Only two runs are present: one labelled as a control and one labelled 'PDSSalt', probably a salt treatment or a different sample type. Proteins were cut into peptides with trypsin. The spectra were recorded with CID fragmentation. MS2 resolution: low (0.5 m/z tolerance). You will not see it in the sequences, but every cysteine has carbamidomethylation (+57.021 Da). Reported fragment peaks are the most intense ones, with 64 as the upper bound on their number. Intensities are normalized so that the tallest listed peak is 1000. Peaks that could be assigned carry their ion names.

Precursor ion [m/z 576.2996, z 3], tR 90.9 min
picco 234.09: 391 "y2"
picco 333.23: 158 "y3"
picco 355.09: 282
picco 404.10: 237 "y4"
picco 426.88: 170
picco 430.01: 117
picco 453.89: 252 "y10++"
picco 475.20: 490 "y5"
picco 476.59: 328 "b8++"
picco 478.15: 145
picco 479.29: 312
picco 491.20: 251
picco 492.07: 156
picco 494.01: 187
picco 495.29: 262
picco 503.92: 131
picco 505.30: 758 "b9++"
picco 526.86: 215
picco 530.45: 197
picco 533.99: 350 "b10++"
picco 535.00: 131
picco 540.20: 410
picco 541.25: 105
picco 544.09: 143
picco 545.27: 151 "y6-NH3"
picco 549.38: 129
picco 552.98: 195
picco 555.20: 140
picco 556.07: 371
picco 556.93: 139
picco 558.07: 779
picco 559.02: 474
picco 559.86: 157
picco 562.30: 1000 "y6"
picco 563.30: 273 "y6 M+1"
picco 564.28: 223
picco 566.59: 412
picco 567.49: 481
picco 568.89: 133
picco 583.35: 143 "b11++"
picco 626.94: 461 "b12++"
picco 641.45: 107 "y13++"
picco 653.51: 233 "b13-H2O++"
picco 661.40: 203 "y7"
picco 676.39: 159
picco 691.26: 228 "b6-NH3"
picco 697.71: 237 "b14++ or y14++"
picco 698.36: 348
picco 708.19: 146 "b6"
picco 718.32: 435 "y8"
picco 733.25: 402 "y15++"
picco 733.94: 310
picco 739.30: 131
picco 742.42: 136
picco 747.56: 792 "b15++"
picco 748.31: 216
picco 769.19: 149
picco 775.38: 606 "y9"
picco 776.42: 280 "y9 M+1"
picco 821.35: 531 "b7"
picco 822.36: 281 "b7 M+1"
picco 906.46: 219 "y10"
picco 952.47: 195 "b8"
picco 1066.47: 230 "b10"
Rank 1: NFAIDFLMGGVSAAVSK
Chance of being right: 0.65
Other contenders: NFALDFLMGGVSAAVSK (prob. 0.30)